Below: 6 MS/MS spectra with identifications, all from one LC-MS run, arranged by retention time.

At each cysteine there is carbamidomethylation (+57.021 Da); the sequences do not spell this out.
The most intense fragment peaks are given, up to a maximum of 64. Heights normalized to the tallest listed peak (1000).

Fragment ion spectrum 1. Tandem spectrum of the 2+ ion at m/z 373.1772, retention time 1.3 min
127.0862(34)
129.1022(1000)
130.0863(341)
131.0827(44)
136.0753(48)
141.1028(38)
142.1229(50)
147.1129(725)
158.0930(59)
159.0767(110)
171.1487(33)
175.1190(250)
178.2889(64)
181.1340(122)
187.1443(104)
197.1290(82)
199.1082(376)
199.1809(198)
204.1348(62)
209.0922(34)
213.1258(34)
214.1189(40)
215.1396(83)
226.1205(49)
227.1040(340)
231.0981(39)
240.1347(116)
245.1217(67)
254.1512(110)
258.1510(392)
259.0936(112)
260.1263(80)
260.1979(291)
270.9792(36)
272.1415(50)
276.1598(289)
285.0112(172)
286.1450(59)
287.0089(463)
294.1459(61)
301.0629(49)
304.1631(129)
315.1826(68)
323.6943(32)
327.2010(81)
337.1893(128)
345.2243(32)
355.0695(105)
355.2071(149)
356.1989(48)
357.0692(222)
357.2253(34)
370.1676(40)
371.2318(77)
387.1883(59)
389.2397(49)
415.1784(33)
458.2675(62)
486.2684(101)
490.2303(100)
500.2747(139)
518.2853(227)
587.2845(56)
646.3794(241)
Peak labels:
  131.08 a_2
  158.09 y_1-NH3
  159.08 b_2
  175.12 y_1
  294.15 y_5^2+
  304.16 y_2
  490.23 y_4
  587.28 y_5
Top hit: GTPADER, 0.90
Mass error: -0.5 ppm | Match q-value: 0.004

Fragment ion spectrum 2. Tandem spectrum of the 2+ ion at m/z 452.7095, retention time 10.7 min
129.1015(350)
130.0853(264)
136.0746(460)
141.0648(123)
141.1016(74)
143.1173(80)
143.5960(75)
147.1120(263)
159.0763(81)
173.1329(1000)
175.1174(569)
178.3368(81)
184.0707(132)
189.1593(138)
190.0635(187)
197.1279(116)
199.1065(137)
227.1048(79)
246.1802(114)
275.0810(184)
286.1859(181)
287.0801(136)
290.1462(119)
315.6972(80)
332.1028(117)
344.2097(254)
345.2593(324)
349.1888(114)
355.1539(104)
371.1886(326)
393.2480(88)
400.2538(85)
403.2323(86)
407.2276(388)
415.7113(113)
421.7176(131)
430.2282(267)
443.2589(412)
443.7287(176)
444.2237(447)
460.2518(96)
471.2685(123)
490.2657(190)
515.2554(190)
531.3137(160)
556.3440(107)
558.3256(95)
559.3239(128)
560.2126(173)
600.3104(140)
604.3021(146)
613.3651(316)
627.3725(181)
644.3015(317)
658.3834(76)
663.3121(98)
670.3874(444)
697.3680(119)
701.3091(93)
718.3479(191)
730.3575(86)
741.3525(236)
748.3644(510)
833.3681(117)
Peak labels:
  159.08 a_2
  175.12 y_1
  290.15 y_2
  403.23 y_3
  490.27 y_4
  604.30 y_5
  701.31 y_6-NH3
  718.35 y_6
  833.37 y_7
Top hit: ADNNSLDR, 0.90
Mass error: -0.2 ppm | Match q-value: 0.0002

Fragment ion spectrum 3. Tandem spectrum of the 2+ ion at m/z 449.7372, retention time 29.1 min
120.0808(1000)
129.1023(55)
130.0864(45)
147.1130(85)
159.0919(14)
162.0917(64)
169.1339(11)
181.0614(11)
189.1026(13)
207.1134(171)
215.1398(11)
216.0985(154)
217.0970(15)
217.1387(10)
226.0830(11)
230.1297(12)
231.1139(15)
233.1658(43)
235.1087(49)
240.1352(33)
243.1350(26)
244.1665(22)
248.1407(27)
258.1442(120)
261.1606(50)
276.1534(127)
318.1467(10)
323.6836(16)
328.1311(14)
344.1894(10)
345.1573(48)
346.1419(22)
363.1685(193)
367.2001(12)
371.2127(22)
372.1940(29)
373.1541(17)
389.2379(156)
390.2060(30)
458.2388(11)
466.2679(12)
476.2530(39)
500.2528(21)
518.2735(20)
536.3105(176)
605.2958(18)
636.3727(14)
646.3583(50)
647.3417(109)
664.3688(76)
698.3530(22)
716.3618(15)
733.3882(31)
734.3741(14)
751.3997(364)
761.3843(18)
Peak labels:
  120.08 immonium F
  129.10 y_1-H2O
  130.09 y_1-NH3
  147.11 y_1
  207.11 a_2
  215.14 int(LE-CO)
  216.10 int(SQ)
  217.10 b_2-H2O
  233.17 int(FL-CO)
  235.11 b_2
  243.14 int(LE)
  258.14 y_2-H2O
  261.16 int(FL)
  276.15 y_2
  323.68 y_5-H2O^2+
  345.16 b_3-H2O
  346.14 b_3-NH3
  363.17 b_3
  367.20 y_6-H2O^2+
  372.19 int(FLE-H2O)
  389.24 y_3
  390.21 int(FLE)
  476.25 int(SQFL)
  536.31 y_4
  646.36 y_5-H2O
  647.34 y_5-NH3
  664.37 y_5
  733.39 y_6-H2O
  734.37 y_6-NH3
  751.40 y_6
Top hit: FSQFLEK, 0.99
Mass error: +0.3 ppm | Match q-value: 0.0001

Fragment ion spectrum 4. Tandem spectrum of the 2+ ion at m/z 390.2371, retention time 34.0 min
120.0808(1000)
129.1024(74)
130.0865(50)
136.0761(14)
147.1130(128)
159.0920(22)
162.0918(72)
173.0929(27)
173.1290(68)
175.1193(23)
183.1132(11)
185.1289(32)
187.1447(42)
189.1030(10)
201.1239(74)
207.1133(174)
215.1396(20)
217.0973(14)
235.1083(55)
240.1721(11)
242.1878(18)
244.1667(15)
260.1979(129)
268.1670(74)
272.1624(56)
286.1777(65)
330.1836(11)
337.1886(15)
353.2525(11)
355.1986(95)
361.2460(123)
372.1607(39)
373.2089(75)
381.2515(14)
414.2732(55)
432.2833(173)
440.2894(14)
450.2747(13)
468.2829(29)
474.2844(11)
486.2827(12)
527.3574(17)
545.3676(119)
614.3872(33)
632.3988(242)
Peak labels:
  120.08 immonium F
  129.10 y_1-H2O
  130.09 y_1-NH3
  147.11 y_1
  173.09 int(AT)
  173.13 int(SI-CO)
  183.11 int(SI-H2O)
  185.13 int(IA)
  187.14 int(TL-CO)
  201.12 int(SI)
  207.11 a_2
  215.14 int(TL)
  217.10 b_2-H2O
  235.11 b_2
  242.19 y_2-H2O
  260.20 y_2
  268.17 int(IAT-H2O)
  272.16 int(SIA)
  286.18 int(IAT)
  330.18 b_3-H2O
  361.25 y_3
  373.21 int(SIAT)
  414.27 y_4-H2O
  432.28 y_4
  527.36 y_5-H2O
  545.37 y_5
  614.39 y_6-H2O
  632.40 y_6
Top hit: FSIATLK, 0.99
Mass error: +1.0 ppm | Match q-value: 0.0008

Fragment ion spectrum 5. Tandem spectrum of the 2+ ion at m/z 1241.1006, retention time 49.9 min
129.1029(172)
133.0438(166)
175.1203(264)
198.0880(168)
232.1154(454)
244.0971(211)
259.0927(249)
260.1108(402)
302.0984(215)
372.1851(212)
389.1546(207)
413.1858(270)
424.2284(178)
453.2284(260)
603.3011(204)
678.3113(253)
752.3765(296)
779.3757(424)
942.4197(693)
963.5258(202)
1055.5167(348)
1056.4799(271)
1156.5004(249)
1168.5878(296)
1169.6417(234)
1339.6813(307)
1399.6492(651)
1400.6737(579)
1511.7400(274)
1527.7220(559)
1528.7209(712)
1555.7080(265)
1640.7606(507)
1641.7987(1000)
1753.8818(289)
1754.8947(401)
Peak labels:
  133.04 immonium C(cam)
  175.12 y_1
  678.31 y_6
  942.42 y_8
  1055.52 y_9
  1168.59 y_10
  1399.65 y_12
  1527.72 y_13
  1528.72 y_13 13C
  1753.88 y_15
  1754.89 y_15 13C
Top hit: LNEENGALLQCALLYTSCAGQR, 0.90
Mass error: +3.2 ppm | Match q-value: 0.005

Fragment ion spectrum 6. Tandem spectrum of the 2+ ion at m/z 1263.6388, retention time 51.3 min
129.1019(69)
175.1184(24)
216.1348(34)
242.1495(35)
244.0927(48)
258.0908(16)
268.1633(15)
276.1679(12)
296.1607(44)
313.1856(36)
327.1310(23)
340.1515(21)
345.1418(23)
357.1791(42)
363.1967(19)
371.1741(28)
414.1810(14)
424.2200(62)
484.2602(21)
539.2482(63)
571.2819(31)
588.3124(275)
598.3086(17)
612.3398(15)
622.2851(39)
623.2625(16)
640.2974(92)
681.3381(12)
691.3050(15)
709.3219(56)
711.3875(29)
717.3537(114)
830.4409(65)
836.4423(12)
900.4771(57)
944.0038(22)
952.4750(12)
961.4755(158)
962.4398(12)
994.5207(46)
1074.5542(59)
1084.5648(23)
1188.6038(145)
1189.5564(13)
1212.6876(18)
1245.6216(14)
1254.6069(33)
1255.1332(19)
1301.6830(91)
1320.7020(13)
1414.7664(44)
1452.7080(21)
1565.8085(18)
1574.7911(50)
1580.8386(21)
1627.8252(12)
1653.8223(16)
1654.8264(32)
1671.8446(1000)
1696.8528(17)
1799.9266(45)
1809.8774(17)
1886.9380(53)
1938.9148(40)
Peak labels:
  175.12 y_1
  216.13 int(SK)
  242.15 int(LQ)
  244.09 int(QD)
  258.09 int(PC)
  268.16 a_3
  276.17 y_2
  296.16 b_3
  313.19 int(ALQ)
  327.13 int(QDT-H2O)
  345.14 int(QDT)
  357.18 int(LQD)
  363.20 y_3
  371.17 int(PCL)
  424.22 b_4
  484.26 int(PCLL)
  539.25 b_5
  571.28 y_5-NH3
  588.31 y_5
  622.29 b_6-H2O
  623.26 b_6-NH3
  640.30 b_6
  709.32 b_7-H2O
  711.39 int(PCLLNI)
  717.35 y_6
  830.44 y_7
  836.44 y_14^2+
  900.48 y_15^2+
  944.00 y_16^2+
  952.48 b_9
  961.48 y_8
  994.52 y_17^2+
  1074.55 y_9
  1188.60 y_10
  1255.13 p-NH3^2+
  1301.68 y_11
  1414.77 y_12
  1452.71 b_13
  1565.81 b_14
  1574.79 y_13
  1653.82 y_14-H2O
  1654.83 y_14-NH3
  1671.84 y_14
  1696.85 b_15
  1799.93 y_15
Top hit: [Gln->pyro-Glu]-QALQDTSKPCLLNIMIEPQSTR, 0.99
Mass error: +0.5 ppm | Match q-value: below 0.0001

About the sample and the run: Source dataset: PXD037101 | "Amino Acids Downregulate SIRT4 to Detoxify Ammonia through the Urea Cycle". Sample source (organism): Mus musculus. Cleaved with trypsin. Run on Orbitrap Fusion Lumos, fragmented with HCD.